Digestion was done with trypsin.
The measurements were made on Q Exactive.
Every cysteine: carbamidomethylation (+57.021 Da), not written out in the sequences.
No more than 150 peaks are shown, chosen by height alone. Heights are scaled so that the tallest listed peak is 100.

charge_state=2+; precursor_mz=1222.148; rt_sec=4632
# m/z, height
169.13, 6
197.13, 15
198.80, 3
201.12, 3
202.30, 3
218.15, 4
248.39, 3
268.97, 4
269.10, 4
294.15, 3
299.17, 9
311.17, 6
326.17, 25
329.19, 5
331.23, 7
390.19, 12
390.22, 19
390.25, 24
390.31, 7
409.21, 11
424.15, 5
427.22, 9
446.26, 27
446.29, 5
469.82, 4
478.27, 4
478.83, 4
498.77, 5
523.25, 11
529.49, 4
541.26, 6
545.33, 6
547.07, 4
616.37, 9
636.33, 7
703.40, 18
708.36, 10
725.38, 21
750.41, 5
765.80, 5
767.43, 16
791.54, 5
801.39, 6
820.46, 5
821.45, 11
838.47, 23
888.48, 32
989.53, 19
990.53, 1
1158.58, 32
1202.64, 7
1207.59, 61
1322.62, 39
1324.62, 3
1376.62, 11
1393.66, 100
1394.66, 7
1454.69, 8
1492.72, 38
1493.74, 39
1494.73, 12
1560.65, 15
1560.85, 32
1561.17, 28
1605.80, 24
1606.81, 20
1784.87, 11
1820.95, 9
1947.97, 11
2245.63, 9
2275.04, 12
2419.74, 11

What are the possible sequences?
AINPVETLLVADSMTGQSAVDIAK (almost certain, 99%)

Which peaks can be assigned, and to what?
m/z 169.13: PV-CO internal
m/z 197.13: PV internal
m/z 201.12: y2-NH3
m/z 218.15: y2
m/z 299.17: b3
m/z 311.17: NPV internal
m/z 326.17: PVE internal
m/z 331.23: y3
m/z 427.22: PVET internal
m/z 446.26: y4
m/z 478.27: b5-NH3
m/z 545.33: y5
m/z 616.37: y6
m/z 703.40: y7
m/z 708.36: b7-NH3
m/z 725.38: b7
m/z 820.46: b8-H2O
m/z 821.45: b8-NH3
m/z 838.47: b8
m/z 888.48: y9
m/z 989.53: y10
m/z 990.53: y10 13C
m/z 1207.59: y12
m/z 1322.62: y13
m/z 1376.62: y14-NH3
m/z 1393.66: y14
m/z 1394.66: y14 13C
m/z 1492.72: y15
m/z 1493.74: y15 13C
m/z 1494.73: y15 13C2
m/z 1605.80: y16
m/z 1606.81: y16 13C

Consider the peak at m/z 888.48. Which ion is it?
The ion y9 accounts for m/z 888.48: the last 9 residues (GQSAVDIAK), charge 1+.

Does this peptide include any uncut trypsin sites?
Missed cleavages: none.